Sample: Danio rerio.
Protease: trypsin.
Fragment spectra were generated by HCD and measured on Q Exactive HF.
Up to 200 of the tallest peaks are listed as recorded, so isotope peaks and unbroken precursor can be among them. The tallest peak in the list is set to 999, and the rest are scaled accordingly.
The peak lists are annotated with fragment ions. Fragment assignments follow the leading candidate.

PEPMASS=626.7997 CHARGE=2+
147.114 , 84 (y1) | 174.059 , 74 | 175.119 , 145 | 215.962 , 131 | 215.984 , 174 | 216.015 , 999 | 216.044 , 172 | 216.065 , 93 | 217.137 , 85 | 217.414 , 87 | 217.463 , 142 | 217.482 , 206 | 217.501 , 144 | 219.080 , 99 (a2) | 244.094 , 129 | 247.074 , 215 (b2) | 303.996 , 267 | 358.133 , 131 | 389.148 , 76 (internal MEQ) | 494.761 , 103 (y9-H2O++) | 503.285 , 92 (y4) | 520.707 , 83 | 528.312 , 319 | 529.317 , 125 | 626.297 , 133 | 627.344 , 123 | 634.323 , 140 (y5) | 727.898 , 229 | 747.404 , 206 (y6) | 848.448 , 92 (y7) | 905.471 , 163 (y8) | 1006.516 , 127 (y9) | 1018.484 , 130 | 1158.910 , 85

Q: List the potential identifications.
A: MDTGTIMEQVK
Confidence in the match: almost certain
Also possible: none close

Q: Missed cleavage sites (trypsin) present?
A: No missed sites.

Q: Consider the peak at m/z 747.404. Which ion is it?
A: Identity of m/z 747.404: y6 - the last 6 residues (IMEQVK), charge 1+.

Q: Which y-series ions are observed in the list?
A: y1, y4, y5, y6, y7, y8 and y9.